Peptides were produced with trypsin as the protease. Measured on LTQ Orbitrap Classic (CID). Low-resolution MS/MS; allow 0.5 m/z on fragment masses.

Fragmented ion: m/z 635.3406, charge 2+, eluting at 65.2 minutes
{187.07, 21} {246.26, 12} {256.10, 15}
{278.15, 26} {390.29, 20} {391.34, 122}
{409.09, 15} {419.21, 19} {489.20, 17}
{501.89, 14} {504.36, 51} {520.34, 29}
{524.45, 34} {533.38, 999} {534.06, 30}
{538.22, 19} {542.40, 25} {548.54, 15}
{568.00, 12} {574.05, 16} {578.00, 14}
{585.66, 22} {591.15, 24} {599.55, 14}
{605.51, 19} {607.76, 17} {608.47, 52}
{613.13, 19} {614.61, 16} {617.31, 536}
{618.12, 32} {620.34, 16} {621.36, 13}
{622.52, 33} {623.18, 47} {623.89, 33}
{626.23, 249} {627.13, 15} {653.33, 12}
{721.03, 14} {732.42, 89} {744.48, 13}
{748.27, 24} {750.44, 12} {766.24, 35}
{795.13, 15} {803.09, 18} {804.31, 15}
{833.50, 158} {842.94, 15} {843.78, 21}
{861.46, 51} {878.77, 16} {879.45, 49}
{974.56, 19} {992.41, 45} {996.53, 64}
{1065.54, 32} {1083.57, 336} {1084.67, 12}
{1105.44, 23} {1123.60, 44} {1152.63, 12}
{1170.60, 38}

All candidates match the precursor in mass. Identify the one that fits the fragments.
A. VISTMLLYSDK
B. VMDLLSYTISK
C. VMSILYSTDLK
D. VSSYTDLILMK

D, that is, VSSYTDLILMK. The b and y ion matches total 3 for A, 4 for B, 4 for C and 18 for D.

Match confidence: almost certain
Fragment annotation:
- 278.15: y2
- 391.34: y3
- 504.36: y4
- 617.31: y5
- 732.42: y6
- 833.50: y7
- 996.53: y8
- 1083.57: y9
- 542.40: y9++
- 1170.60: y10
- 187.07: b2
- 766.24: b7
- 879.45: b8
- 992.41: b9
- 1123.60: b10
- 1065.54: y9-H2O
- 533.38: y9-H2O++
- 520.34: b5-H2O
- 748.27: b7-H2O
- 861.46: b8-H2O
- 1105.44: b10-H2O
- 626.23: p-H2O++
- 618.12: y5 isotope
- 1084.67: y9 isotope